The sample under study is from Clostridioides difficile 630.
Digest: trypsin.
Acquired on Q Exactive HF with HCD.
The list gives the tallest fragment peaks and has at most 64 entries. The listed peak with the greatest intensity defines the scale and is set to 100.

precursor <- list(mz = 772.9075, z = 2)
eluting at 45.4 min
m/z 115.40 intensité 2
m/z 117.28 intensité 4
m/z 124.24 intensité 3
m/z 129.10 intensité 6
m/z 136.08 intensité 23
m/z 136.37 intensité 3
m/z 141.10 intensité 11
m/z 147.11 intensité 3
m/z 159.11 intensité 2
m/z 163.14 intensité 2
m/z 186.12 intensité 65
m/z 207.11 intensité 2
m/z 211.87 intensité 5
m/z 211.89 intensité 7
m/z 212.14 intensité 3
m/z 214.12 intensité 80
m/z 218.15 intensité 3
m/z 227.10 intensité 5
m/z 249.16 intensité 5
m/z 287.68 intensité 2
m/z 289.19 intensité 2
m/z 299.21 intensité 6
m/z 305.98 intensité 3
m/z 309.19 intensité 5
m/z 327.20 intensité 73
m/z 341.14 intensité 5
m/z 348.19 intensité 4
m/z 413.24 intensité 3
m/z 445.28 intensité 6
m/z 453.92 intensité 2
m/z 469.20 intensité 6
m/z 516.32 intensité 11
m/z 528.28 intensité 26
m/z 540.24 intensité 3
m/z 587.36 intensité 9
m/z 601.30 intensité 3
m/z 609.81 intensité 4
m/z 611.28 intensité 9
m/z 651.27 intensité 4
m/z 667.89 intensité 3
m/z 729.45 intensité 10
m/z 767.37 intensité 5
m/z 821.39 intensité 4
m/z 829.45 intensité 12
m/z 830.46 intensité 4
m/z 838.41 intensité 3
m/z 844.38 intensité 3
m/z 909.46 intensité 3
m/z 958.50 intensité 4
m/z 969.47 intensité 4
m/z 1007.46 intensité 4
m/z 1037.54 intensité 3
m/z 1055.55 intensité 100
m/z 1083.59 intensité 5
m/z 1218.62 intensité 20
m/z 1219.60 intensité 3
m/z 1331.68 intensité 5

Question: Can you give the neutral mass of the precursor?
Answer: By the relation M = (m/z − 1.00728) × 2, M is 1543.800 Da.

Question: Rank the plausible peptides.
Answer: NVLYPENQAAGVAAK (prob. 99%)

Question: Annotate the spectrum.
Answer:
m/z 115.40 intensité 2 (?)
m/z 117.28 intensité 4 (?)
m/z 124.24 intensité 3 (?)
m/z 129.10 intensité 6 (y1-18)
m/z 136.08 intensité 23 (imm Y)
m/z 136.37 intensité 3 (?)
m/z 141.10 intensité 11 (?)
m/z 147.11 intensité 3 (y1)
m/z 159.11 intensité 2 (?)
m/z 163.14 intensité 2 (?)
m/z 186.12 intensité 65 (a2)
m/z 207.11 intensité 2 (?)
m/z 211.87 intensité 5 (?)
m/z 211.89 intensité 7 (?)
m/z 212.14 intensité 3 (?)
m/z 214.12 intensité 80 (b2)
m/z 218.15 intensité 3 (y2)
m/z 227.10 intensité 5 (int PE)
m/z 249.16 intensité 5 (?)
m/z 287.68 intensité 2 (?)
m/z 289.19 intensité 2 (y3)
m/z 299.21 intensité 6 (a3)
m/z 305.98 intensité 3 (?)
m/z 309.19 intensité 5 (b3-18)
m/z 327.20 intensité 73 (b3)
m/z 341.14 intensité 5 (int PEN)
m/z 348.19 intensité 4 (?)
m/z 413.24 intensité 3 (?)
m/z 445.28 intensité 6 (y5)
m/z 453.92 intensité 2 (?)
m/z 469.20 intensité 6 (int PENQ)
m/z 516.32 intensité 11 (y6)
m/z 528.28 intensité 26 (y11^2)
m/z 540.24 intensité 3 (int PENQA)
m/z 587.36 intensité 9 (y7)
m/z 601.30 intensité 3 (y12-17^2)
m/z 609.81 intensité 4 (y12^2)
m/z 611.28 intensité 9 (int PENQAA)
m/z 651.27 intensité 4 (?)
m/z 667.89 intensité 3 (?)
m/z 729.45 intensité 10 (?)
m/z 767.37 intensité 5 (?)
m/z 821.39 intensité 4 (?)
m/z 829.45 intensité 12 (y9)
m/z 830.46 intensité 4 (?)
m/z 838.41 intensité 3 (?)
m/z 844.38 intensité 3 (?)
m/z 909.46 intensité 3 (?)
m/z 958.50 intensité 4 (y10)
m/z 969.47 intensité 4 (?)
m/z 1007.46 intensité 4 (?)
m/z 1037.54 intensité 3 (y11-18)
m/z 1055.55 intensité 100 (y11)
m/z 1083.59 intensité 5 (?)
m/z 1218.62 intensité 20 (y12)
m/z 1219.60 intensité 3 (?)
m/z 1331.68 intensité 5 (y13)

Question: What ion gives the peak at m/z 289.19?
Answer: The ion observed at m/z 289.19 is y3. It represents the last 3 residues (AAK), charge 1+.

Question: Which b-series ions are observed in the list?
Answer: b2 and b3.

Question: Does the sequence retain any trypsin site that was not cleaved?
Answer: None present.

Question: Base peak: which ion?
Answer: The peak at m/z 1055.55 belongs to y11, i.e. the last 11 residues (PENQAAGVAAK), charge 1+.